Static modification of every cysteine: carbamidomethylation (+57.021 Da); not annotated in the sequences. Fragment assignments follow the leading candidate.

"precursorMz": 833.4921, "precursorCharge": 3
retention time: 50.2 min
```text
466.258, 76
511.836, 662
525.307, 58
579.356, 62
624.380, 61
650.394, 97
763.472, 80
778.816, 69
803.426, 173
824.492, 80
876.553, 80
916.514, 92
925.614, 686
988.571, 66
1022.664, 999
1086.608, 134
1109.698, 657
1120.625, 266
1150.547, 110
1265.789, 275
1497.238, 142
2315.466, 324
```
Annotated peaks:
511.836 → y10++
525.307 → b6-H2O
579.356 → internal PPLSAL
624.380 → b7-H2O
824.492 → b9-H2O
925.614 → y9
1022.664 → y10
1109.698 → y11
1265.789 → y13
Best candidate: GLGTTIVTVYDIGVSPPLSALALIK (prob. 0.60)
Observed mass: 2497.454 Da

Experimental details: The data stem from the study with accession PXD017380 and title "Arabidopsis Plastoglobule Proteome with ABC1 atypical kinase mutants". Organism of origin: Arabidopsis thaliana. The digesting enzyme was trypsin. The instrument in this experiment was Q Exactive.